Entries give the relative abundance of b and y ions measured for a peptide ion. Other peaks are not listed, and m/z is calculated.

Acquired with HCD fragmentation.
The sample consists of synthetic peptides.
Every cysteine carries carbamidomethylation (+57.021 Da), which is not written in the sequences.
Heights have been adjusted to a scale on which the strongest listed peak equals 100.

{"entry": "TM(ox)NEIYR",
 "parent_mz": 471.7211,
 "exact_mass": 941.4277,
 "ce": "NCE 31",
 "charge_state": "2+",
 "ms2": [[175.119, 27, "y1"], [249.090, 20, "b2"], [338.182, 17, "y2"], [363.133, 3, "b3"], [421.197, 7, "y6^2"], [451.266, 19, "y3"], [492.176, 3, "b4"], [580.309, 19, "y4"], [605.260, 1, "b5"], [694.352, 100, "y5"], [841.387, 7, "y6"]]}

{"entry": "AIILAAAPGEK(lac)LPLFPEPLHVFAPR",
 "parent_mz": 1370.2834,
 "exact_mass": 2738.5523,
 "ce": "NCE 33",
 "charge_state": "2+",
 "ms2": [[175.119, 5, "y1"], [185.128, 29, "b2"], [272.172, 9, "y2"], [298.213, 51, "b3"], [343.209, 8, "y3"], [411.297, 18, "b4"], [482.334, 27, "b5"], [490.277, 12, "y4"], [553.371, 26, "b6"], [589.346, 9, "y5"], [624.408, 8, "b7"], [726.405, 8, "y6"], [760.425, 2, "y13^2"], [936.541, 43, "y8"], [1058.583, 3, "y18^2"], [1065.584, 4, "y9"], [1162.637, 60, "y10"], [1309.705, 21, "y11"], [1422.789, 6, "y12"], [1519.842, 100, "y13"], [1632.926, 16, "y14"], [1833.042, 8, "y15"], [1962.085, 3, "y16"]]}

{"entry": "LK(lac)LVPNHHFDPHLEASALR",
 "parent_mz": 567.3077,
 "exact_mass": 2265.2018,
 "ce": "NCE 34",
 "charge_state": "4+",
 "ms2": [[175.119, 21, "y1"], [288.203, 2, "y2"], [314.207, 53, "b2"], [359.240, 2, "y3"], [425.228, 3, "b10^3"], [427.292, 26, "b3"], [446.272, 7, "y4"], [448.751, 47, "y8^2"], [497.277, 100, "y9^2"], [517.309, 24, "y5"], [526.360, 5, "b4"], [548.606, 2, "y14^3"], [580.957, 3, "y15^3"], [628.325, 4, "y11^2"], [637.338, 5, "b10^2"], [646.352, 48, "y6"], [696.855, 8, "y12^2"], [759.436, 73, "y7"], [765.384, 2, "y13^2"], [870.932, 10, "y15^2"], [896.495, 8, "y8"], [920.466, 6, "y16^2"], [993.548, 18, "y9"], [1108.575, 4, "y10"], [1255.643, 3, "y11"], [1392.702, 2, "y12"]]}

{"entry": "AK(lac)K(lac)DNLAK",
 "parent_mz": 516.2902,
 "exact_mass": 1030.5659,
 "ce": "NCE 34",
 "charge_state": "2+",
 "ms2": [[147.113, 36, "y1"], [218.150, 23, "y2"], [272.160, 29, "b2"], [331.234, 6, "y3"], [351.177, 1, "b5^2"], [380.714, 2, "y6^2"], [445.277, 16, "y4"], [472.277, 8, "b3"], [480.772, 26, "y7^2"], [560.304, 30, "y5"], [587.304, 4, "b4"], [701.346, 6, "b5"], [760.420, 100, "y6"], [814.430, 5, "b6"], [885.468, 1, "b7"], [960.536, 6, "y7"]]}

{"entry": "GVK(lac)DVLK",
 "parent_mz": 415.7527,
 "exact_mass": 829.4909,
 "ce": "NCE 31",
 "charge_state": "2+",
 "ms2": [[147.113, 35, "y1"], [157.097, 36, "b2"], [260.197, 13, "y2"], [337.708, 12, "y5^2"], [357.213, 7, "b3"], [359.265, 10, "y3"], [387.242, 16, "y6^2"], [472.240, 7, "b4"], [474.292, 21, "y4"], [571.309, 4, "b5"], [674.408, 100, "y5"], [684.393, 2, "b6"], [773.477, 1, "y6"]]}

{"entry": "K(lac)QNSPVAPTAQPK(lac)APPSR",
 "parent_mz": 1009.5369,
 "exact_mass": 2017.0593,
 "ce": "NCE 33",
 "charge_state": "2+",
 "ms2": [[175.119, 14, "y1"], [329.182, 30, "b2"], [359.204, 6, "y3"], [443.225, 11, "b3"], [456.257, 58, "y4"], [527.294, 12, "y5"], [530.257, 19, "b4"], [797.415, 9, "b7"], [824.462, 46, "y7"], [952.521, 12, "y8"], [1023.558, 11, "y9"], [1221.659, 100, "y11"], [1292.696, 35, "y12"], [1488.817, 75, "y14"], [1575.849, 15, "y15"], [1689.892, 14, "y16"]]}

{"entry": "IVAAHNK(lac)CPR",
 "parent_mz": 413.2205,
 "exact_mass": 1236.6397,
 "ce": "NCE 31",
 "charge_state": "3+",
 "ms2": [[136.589, 1, "y2^2"], [175.119, 100, "y1"], [213.160, 38, "b2"], [272.172, 26, "y2"], [284.197, 2, "b3"], [355.234, 2, "b4"], [513.251, 1, "y8^2"], [532.271, 1, "b9^2"], [562.785, 2, "y9^2"], [606.336, 1, "b6"], [632.318, 2, "y4"]]}

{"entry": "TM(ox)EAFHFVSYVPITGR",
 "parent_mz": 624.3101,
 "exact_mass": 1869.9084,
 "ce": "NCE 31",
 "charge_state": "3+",
 "ms2": [[175.119, 44, "y1"], [232.140, 9, "y2"], [249.090, 11, "b2"], [272.166, 51, "y5^2"], [321.700, 5, "y6^2"], [333.188, 20, "y3"], [367.152, 17, "b6^2"], [378.133, 1, "b3"], [440.687, 17, "b7^2"], [449.170, 2, "b4"], [490.221, 14, "b8^2"], [496.282, 1, "y9^2"], [533.737, 9, "b9^2"], [543.325, 100, "y5"], [596.238, 3, "b5"], [642.393, 14, "y6"], [713.329, 1, "b12^2"], [733.297, 6, "b6"], [805.457, 22, "y7"], [811.920, 1, "y14^2"], [880.366, 2, "b7"], [885.438, 1, "y15^2"], [892.489, 49, "y8"], [979.434, 1, "b8"], [991.557, 9, "y9"], [1066.466, 4, "b9"], [1138.625, 10, "y10"], [1328.598, 2, "b11"]]}

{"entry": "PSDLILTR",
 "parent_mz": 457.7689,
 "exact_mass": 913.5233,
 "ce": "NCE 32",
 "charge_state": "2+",
 "ms2": [[175.119, 31, "y1"], [185.092, 25, "b2"], [276.167, 14, "y2"], [300.119, 38, "b3"], [389.251, 31, "y3"], [413.203, 30, "b4"], [502.335, 37, "y4"], [526.287, 5, "b5"], [615.419, 26, "y5"], [639.371, 1, "b6"], [730.446, 44, "y6"], [817.478, 100, "y7"]]}